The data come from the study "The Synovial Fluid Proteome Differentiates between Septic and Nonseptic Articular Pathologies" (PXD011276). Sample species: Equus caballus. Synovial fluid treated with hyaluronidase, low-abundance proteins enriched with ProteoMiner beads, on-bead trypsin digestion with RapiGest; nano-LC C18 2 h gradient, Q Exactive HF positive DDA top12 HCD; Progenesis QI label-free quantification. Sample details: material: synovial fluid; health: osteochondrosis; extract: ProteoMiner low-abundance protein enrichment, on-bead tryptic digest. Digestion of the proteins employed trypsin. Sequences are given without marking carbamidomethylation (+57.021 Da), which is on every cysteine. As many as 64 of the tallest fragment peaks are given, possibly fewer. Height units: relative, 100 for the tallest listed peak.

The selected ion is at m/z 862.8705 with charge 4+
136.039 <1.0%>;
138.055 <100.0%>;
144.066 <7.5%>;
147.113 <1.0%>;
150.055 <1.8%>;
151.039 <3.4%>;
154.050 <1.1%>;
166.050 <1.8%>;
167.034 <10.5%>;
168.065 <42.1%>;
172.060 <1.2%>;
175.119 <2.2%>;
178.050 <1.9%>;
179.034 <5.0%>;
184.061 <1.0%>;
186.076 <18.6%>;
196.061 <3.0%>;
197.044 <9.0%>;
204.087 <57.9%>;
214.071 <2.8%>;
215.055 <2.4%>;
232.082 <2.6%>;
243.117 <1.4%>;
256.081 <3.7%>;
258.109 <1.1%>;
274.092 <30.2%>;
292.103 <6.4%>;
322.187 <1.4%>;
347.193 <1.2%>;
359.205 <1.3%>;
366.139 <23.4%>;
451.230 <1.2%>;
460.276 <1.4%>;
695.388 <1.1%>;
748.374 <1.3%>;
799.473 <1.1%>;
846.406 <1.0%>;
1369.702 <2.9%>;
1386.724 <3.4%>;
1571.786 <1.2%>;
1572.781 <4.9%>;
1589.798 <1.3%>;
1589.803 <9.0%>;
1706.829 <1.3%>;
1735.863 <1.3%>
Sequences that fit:
1) QELN(HexNAc4Hex5Fuc1NeuAc1)NSLQLAEK as its M+2 isotope (very likely, 90%)
Formula: C137H228N22O79
Intensity explained: 80%
Backbone bonds with an ion: 4 of 11
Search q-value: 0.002
From protein: Clusterin (CLU, Q29482)
Stretches of unproven order: Q1-E2, L3-Q8, A10-E11
Peak labels: 138.055 = HexNAc fragment oxonium; 144.066 = HexNAc fragment oxonium; 147.113 = y1; 168.065 = HexNAc-2H2O oxonium; 186.076 = HexNAc-H2O oxonium; 204.087 = HexNAc oxonium; 258.109 = b2; 274.092 = NeuAc-H2O oxonium; 292.103 = NeuAc oxonium; 347.193 = y3; 366.139 = HexHexNAc oxonium; 460.276 = y4; 1386.724 = Y0; 1589.803 = Y1; 1735.863 = Y1+Fuc